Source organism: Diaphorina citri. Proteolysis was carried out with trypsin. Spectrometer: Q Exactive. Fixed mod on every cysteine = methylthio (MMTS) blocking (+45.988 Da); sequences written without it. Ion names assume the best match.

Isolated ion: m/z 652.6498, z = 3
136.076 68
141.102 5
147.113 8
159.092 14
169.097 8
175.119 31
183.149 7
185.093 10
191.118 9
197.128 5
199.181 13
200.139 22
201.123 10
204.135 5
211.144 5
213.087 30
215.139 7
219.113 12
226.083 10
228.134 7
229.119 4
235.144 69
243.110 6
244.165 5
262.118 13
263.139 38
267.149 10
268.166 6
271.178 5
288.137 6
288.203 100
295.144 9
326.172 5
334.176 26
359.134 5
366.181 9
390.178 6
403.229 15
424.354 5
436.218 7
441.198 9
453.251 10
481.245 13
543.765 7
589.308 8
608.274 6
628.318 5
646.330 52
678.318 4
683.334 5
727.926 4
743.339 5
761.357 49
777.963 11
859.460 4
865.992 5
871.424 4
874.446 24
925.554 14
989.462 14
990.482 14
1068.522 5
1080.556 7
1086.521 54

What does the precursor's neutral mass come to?
Take the m/z, subtract 1.00728, multiply what remains by 3, and you get 1954.928 Da.

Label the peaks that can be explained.
imm(Y)	136.08
imm(W)	159.09
y1	175.12
internal PD-CO	185.09
internal AF-CO	191.12
internal DI-CO	201.12
internal PD	213.09
internal AF	219.11
internal DI	229.12
a2	235.14
internal NQ	243.11
internal FN	262.12
b2	263.14
internal FF-CO	267.15
y2-NH3	271.18
y2	288.20
internal FF	295.14
internal PDI	326.17
b3	334.18
internal DGW	359.13
internal AFF	366.18
internal FNQ	390.18
y3	403.23
internal PDID	441.20
a4	453.25
b4	481.25
y9^2	543.77
y4	589.31
b5	628.32
y5	646.33
y6	761.36
y7	874.45
y8	989.46
y9	1086.52

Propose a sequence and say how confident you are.
YVAFFNQPDIDGWDIR (very strong)

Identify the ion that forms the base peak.
The m/z 288.203 peak is y2, meaning the last 2 residues (IR), charge 1+.

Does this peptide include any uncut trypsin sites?
No missed sites.

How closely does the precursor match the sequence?
The calculated value is m/z 652.6477, and the resulting error is +3.2 ppm.

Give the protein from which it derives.
Cytochrome c oxidase subunit 5A, mitochondrial (LOC103510081, A0A1S4ECN5), residues 51 to 66 (shared; other genes: 1).